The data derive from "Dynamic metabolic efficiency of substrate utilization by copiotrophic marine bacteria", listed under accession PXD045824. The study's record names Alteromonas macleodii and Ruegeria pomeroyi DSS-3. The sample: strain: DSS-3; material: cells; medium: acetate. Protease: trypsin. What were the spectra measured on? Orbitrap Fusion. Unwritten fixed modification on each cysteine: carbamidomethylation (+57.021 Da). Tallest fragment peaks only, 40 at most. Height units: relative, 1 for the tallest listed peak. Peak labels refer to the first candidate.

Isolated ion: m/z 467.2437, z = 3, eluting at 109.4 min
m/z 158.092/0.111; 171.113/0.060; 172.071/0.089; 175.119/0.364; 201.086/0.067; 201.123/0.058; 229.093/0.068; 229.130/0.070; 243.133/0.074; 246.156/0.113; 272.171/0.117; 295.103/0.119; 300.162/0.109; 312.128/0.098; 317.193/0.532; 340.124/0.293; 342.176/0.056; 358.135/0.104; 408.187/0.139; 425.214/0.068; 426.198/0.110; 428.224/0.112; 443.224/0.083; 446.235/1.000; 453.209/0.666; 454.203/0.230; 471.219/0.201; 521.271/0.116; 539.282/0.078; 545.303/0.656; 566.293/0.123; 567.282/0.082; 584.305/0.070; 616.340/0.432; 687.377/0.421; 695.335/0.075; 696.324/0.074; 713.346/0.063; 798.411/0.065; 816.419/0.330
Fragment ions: y(1) +R = 175.12; y(2) +A = 246.16; y(3) +A = 317.19; y(4) +E = 446.24; y(5) +V = 545.30; y(6) +A = 616.34; y(7) +A = 687.38; y(8) +E = 816.42; b(4) = 358.14; b(5) +L = 471.22; b(6) +L = 584.31; b(7) +E = 713.35; y(1)-NH3 = 158.09; y(2)-NH3 = 229.13; y(4)-H2O = 428.22; y(8)-H2O = 798.41; b(4)-H2O = 340.12; b(5)-H2O = 453.21; b(6)-H2O = 566.29; b(6)-NH3 = 567.28; b(7)-H2O = 695.34; b(7)-NH3 = 696.32; a(5) = 443.22; int. AV = 171.11; int. GN = 172.07; int. EA = 201.09; int. GGN = 229.09; int. LE = 243.13; int. GGNL = 342.18
Peptide call: EGGNLLEAAVEAAR
Certainty: high, 99%
PTMs: none | Molecular formula: C58H98N18O22 | Error: -0.7 ppm | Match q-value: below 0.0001 | Protein: Methylmalonyl-CoA mutase (SPO1105, Q5LUE9) | Residues: 508-521 | Measured neutral mass: 1398.709 Da | Order taken from the database: E1-N4